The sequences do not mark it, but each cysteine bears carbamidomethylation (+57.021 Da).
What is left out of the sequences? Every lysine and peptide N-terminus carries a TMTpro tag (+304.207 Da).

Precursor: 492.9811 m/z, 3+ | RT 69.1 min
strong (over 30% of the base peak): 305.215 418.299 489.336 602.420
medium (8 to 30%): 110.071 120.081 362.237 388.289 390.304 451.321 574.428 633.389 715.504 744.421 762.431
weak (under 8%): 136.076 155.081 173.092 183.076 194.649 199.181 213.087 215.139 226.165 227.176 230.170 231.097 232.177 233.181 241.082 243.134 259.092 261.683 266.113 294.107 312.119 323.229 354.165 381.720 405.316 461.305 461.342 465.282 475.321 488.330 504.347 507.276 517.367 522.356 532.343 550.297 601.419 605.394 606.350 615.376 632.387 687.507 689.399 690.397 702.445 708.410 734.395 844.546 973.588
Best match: IALLEE(-18.01)AK (confidence 80%)
Precursor neutral mass: 1475.921 Da
Ion assignments: b3 (602.420) | b2 (489.336) | b1 (418.299) | tag ion (305.215) | y3 (633.389) | b4 (715.504) | y1 (451.321) | y4 (762.431) | y4-18 (744.421) | a3 (574.428) | a1 (390.304) | b5 (844.546) | internal-EE(-18.01) (241.082) | internal-LE (243.134) | y2-18 (504.347) | internal-LE-28 (215.139) | y2 (522.356) | internal-E(-18.01)A-28 (155.081) | a2 (461.342) | a4 (687.507) | internal-EE(-18.01)A-18 (294.107) | internal-LL-28 (199.181) | internal-LL (227.176) | internal-E(-18.01)A (183.076) | y1^2 (226.165) | internal-LEE(-18.01) (354.165) | internal-EE(-18.01)-28 (213.087) | y4^2 (381.720) | y2^2 (261.683) | internal-EE(-18.01)A (312.119) | y3-18 (615.376)

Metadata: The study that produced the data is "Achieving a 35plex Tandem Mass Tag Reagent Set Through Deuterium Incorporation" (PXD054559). The sample was taken from Homo sapiens. Recorded for this sample: material: cells. Digested with trypsin. Peptide fragmentation: HCD.